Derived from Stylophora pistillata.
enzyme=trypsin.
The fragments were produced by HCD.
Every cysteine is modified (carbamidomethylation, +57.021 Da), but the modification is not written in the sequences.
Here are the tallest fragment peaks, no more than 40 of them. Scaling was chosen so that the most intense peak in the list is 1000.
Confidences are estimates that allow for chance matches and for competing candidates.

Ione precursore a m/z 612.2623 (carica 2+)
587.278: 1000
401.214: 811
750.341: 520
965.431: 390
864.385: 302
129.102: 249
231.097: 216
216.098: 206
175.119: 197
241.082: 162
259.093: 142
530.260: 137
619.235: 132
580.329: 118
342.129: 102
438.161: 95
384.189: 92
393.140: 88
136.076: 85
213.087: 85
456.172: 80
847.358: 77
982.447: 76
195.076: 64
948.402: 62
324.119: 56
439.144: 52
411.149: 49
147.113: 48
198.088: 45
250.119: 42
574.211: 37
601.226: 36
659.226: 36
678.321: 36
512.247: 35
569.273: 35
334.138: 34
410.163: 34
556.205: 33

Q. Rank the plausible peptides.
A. EETNYGEPER
Reliability: 0.99

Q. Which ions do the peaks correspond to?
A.
587.278,y5
401.214,y3
750.341,y6
965.431,y8
864.385,y7
231.097,a2
216.098,internal TN
175.119,y1
241.082,b2-18
259.093,b2
530.260,y4
619.235,b5-18
342.129,b3-18
384.189,y3-17
136.076,immonium Y
456.172,b4-18
847.358,y7-17
948.402,y8-17
198.088,internal TN-18
512.247,y4-18
569.273,y5-18

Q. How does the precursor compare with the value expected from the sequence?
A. Calculation gives m/z 612.2624, hence an error of -0.1 ppm.

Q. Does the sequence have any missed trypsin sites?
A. The peptide contains none.

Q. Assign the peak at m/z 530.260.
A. m/z 530.260, ion y4, the last 4 residues (EPER), charge 1+.